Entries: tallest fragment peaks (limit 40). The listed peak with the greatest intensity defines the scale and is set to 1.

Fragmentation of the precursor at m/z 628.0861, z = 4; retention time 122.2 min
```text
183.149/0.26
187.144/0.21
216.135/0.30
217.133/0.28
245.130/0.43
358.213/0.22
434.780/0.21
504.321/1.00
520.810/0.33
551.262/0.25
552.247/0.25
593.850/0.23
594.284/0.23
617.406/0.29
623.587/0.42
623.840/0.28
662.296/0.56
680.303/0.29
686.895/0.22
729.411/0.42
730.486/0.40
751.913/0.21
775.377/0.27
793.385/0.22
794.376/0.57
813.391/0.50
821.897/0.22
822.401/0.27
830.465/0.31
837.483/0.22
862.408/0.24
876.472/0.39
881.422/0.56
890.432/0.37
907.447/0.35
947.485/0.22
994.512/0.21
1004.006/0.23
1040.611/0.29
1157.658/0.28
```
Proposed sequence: EGDHLQISKEWFTAHIIPFLK [0.90]
Monoisotopic mass: 2508.3165 Da; Precursor mass error: -0.5 ppm; Matched intensity: 62%; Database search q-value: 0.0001; Protein match: Palmitoyl-protein thioesterase 1 (Ppt1, O88531); Protein positions: 286-306; Species: Mus musculus; Neutral mass: 2508.315 Da; Order not fixed by the main ion series: E1-L5, S8-E10, F12-A14, P18-K21
Matched peaks:
| m/z | ion |
|---|---|
| 216.135 | internal SK |
| 217.133 | internal PF-CO |
| 245.130 | internal PF |
| 358.213 | internal IPF |
| 504.321 | y4 |
| 552.247 | b5 |
| 593.850 | y10^2+ |
| 617.406 | y5 |
| 623.587 | p-H2O^4+ |
| 623.840 | p-NH3^4+ |
| 662.296 | b6-H2O |
| 680.303 | b6 |
| 686.895 | y11^2+ |
| 730.486 | y6 |
| 775.377 | b7-H2O |
| 793.385 | b7 |
| 813.391 | b14-NH3^2+ |
| 821.897 | b14^2+ |
| 822.401 | b14^2+ isotope |
| 862.408 | b8-H2O |
| 881.422 | b15-H2O^2+ |
| 890.432 | b15^2+ |
| 994.512 | b17-H2O^2+ |

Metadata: Source organism: Mus musculus. Enzymatic digestion was performed using trypsin. The measurements used Orbitrap Exploris 480 as the mass spectrometer and HCD for fragmentation.